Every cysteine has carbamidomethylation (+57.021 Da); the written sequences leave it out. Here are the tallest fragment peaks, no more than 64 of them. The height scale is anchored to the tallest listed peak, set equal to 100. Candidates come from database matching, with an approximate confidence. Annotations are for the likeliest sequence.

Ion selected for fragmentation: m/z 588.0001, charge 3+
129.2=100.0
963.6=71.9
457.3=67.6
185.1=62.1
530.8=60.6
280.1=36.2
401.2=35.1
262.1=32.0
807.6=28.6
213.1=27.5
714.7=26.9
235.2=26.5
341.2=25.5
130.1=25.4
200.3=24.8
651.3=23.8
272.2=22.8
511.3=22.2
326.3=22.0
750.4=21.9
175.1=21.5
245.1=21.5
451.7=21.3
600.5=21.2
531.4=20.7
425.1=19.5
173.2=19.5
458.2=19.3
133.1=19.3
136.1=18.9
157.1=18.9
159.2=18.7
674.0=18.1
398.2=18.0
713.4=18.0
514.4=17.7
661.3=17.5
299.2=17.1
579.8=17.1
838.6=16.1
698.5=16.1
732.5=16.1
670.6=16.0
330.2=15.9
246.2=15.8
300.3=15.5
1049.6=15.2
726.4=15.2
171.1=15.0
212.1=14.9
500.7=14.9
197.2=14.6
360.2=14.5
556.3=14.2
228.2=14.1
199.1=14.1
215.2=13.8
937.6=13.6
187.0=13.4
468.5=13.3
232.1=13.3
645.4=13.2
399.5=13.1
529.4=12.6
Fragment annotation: y3 +NVK = 360.2, y4 +P = 457.3, y6 +GH = 651.3, y6^2+ = 326.3, y7 +V = 750.4, y8 +G = 807.6, y10 +IE = 1049.6, y13^2+ +LAL = 674.0, b2 +AK = 200.3, b5 +DTL = 529.4, b6 +A = 600.5, b7 +L = 713.4, b11^2+ = 556.3, y1-H2O = 129.2, y2-H2O = 228.2, y7-H2O = 732.5, b4-H2O = 398.2, b5-H2O = 511.3, y4 isotope = 458.2
Interpretation: AKDTLALIEGVGHPNVK (99%)
PTMs: none
Elemental formula: C78H132N22O24
Calculated mass: 1760.9785 Da
Precursor mass error: -0.0 ppm
From protein: Xylose isomerase domain protein TIM barrel (MSMEI_4535, I7GDW3)
Residues: 155-171
Neutral mass: 1760.978 Da

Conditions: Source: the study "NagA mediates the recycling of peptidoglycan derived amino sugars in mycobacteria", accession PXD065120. Organism: Mycolicibacterium smegmatis. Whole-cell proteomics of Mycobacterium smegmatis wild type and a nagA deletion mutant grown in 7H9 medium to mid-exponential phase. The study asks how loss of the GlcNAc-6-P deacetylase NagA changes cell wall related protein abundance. The sample: material: whole cells; medium: Middlebrook 7H9; time: mid-exponential phase (OD600 0.8); genotype: wild type. Protein cleavage by trypsin. Instrument of acquisition: Orbitrap Fusion. Expect fragment mass errors of up to 0.5 m/z.